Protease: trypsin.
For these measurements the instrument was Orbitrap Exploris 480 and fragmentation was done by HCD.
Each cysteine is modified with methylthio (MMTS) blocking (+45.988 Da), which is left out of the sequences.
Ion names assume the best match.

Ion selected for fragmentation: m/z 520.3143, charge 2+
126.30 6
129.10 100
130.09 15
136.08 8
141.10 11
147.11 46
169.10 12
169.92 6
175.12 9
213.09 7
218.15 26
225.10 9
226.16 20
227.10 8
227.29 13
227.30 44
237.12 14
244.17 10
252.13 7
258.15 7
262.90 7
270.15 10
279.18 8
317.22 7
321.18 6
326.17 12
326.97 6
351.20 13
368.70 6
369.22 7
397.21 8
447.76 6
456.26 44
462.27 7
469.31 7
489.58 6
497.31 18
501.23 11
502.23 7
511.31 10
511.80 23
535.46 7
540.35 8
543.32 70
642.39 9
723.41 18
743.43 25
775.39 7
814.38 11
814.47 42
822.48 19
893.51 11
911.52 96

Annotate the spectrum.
[(147.11, "y(1)"), (218.15, "y(2)"), (317.22, "y(3)"), (543.32, "y(5)"), (642.39, "y(6)"), (743.43, "y(7)"), (814.47, "y(8)"), (911.52, "y(9)"), (456.26, "y(9)²⁺"), (226.16, "b(2)"), (497.31, "b(5)"), (723.41, "b(7)"), (822.48, "b(8)"), (893.51, "b(9)"), (129.10, "y(1)-H2O"), (130.09, "y(1)-NH3"), (279.18, "b(3)-H2O"), (469.31, "a(5)"), (511.31, "precursor-H2O²⁺"), (511.80, "precursor-NH3²⁺"), (141.10, "internal PA-CO"), (169.10, "internal PA"), (227.10, "internal PE"), (252.13, "internal PAT-H2O"), (270.15, "internal PAT"), (326.17, "internal VPE"), (369.22, "internal PATV"), (397.21, "internal PEVA")]

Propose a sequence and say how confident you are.
KPATVPEVAK (0.90)